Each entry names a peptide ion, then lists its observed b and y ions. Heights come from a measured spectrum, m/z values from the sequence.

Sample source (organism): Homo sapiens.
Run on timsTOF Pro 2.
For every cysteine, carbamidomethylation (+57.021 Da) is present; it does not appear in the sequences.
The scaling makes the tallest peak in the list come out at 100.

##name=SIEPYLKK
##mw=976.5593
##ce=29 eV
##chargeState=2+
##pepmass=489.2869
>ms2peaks
275.208:57 [y2]
330.166:39 [b3]
388.292:32 [y3]
427.219:35 [b4]
648.408:100 [y5]
777.451:42 [y6]
890.535:24 [y7]

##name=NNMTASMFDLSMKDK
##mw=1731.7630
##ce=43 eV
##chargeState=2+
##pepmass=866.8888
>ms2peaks
229.093:52 [b2]
360.134:49 [b3]
461.181:100 [b4]
521.275:67 [y4]
532.218:54 [b5]
608.307:49 [y5]
619.250:89 [b6]
721.391:48 [y6]
836.418:37 [y7]
983.487:72 [y8]
1012.386:27 [b9]
1114.527:28 [y9]
1201.559:54 [y10]
1272.596:38 [y11]
1373.644:29 [y12]
1504.684:47 [y13]

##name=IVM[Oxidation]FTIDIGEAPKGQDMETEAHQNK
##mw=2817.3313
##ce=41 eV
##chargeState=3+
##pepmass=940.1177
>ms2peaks
213.160:80 [b2]
360.195:67 [b3]
507.264:51 [b4]
827.401:71 [y7]
836.422:35 [b7]
842.391:61 [y15(2+)]
935.423:54 [y17(2+)]
1106.021:39 [y20(2+)]
1111.521:100 [b20(2+)]
1135.570:62 [b10]
1156.545:63 [y21(2+)]
1230.079:86 [y22(2+)]
1303.597:27 [y23(2+)]

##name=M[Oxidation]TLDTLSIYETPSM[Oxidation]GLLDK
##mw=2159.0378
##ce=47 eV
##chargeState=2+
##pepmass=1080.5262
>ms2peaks
477.201:100 [b4]
578.249:62 [b5]
691.333:65 [b6]
778.365:54 [b7]
876.450:42 [y8]
891.449:43 [b8]
977.497:43 [y9]
1106.540:50 [y10]
1269.603:69 [y11]
1382.687:18 [y12]

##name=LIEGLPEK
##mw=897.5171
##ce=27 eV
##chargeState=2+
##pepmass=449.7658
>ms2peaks
373.208:100 [y3]
413.239:64 [b4]
486.292:58 [y4]
543.314:71 [y5]
623.376:60 [b6]
672.356:76 [y6]
785.440:68 [y7]